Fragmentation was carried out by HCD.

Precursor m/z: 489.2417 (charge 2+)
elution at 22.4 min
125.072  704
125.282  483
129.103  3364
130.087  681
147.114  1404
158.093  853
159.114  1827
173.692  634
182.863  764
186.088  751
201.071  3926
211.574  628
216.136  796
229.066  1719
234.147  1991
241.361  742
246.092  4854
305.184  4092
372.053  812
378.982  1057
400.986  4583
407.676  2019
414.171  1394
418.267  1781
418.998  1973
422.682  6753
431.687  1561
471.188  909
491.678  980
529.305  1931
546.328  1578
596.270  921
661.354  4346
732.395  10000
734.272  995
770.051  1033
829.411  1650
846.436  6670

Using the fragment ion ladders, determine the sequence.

Precursor (2+) at m/z 489.2417: neutral mass 976.469 Da.

The y ladder begins at 19.018 (water plus a proton) and is read from the C-terminus:
y1 147.114: +128.096 = K
y2 234.147: +87.033 = S
y3 305.184: +71.037 = A
y4 418.267: +113.083 = L/I
y5 546.328: +128.061 = Q
y6 661.354: +115.026 = D
y7 732.395: +71.041 = A
y8 846.436: +114.041 = N
End of the y ladder to MH+: 131.04 = M

Calculated mass 976.465 Da; matched peptide MNADQLASK. The masses do not tell L from I, so that choice is not read from the ladders.

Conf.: 0.99
Fragment matches: 732.395 y7, 846.436 y8, 246.092 b2, 661.354 y6, 305.184 y3, 129.103 y1-H2O, 234.147 y2, 529.305 y5-NH3, 418.267 y4, 229.066 b2-NH3, 829.411 y8-NH3, 546.328 y5, 147.114 y1, 158.093 internal-NA-CO, 216.136 y2-H2O, 186.088 internal-NA, 130.087 y1-NH3